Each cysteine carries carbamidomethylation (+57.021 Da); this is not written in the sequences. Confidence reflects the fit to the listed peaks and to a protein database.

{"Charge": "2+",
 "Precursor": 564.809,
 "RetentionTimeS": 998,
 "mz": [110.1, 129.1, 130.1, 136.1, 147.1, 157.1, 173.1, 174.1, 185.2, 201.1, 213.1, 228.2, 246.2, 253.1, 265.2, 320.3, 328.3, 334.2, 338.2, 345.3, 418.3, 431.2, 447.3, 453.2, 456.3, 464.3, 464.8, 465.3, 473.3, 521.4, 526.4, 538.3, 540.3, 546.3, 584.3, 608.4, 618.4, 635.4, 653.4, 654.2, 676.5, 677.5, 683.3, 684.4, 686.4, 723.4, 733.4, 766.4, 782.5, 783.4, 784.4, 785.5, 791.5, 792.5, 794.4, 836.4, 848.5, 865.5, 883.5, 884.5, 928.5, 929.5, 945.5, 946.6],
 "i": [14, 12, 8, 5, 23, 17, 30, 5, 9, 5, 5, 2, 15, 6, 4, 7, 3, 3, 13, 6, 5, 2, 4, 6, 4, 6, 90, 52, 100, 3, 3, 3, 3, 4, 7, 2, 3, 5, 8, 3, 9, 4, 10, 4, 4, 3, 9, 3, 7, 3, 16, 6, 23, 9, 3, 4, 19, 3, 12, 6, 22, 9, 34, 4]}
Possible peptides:
- SIHDSLMVVK 99%
Molecular formula: C49H85N13O15S | Theoretical neutral mass: 1127.6009 Da | Bond coverage: 9 of 9 | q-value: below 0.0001 | Taxon: Nitrosopumilus maritimus | Measured neutral mass: 1127.603 Da | Residues whose order the peaks leave open: none
Labelled peaks: [(110.1, "imm H"), (129.1, "y1-18"), (147.1, "y1"), (173.1, "a2"), (201.1, "b2"), (228.2, "y2-18"), (246.2, "y2"), (320.3, "b3-18"), (328.3, "y3-17"), (338.2, "b3"), (345.3, "y3"), (453.2, "b4"), (464.8, "y8^2"), (521.4, "y9^2"), (540.3, "b5"), (635.4, "b6-18"), (653.4, "b6"), (654.2, "b6 M+1"), (676.5, "y6"), (677.5, "y6 M+1"), (766.4, "b7-18"), (784.4, "b7"), (785.5, "b7 M+1"), (791.5, "y7"), (792.5, "y7 M+1"), (865.5, "b8-18"), (883.5, "b8"), (884.5, "b8 M+1"), (928.5, "y8"), (929.5, "y8 M+1")]

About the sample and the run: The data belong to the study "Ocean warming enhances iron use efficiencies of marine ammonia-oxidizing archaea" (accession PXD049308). The specimen is from Nitrosopumilus maritimus SCM1. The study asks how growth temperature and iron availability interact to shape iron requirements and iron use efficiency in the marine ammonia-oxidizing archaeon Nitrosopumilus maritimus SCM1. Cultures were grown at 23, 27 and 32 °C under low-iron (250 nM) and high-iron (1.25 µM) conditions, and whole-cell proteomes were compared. The sample: strain: SCM1; material: whole cells; medium: trace metal clean medium with 1 mM ammonia. Digested with trypsin. The mass spectrometer was Orbitrap Fusion. Expect fragment mass errors of up to 0.5 m/z.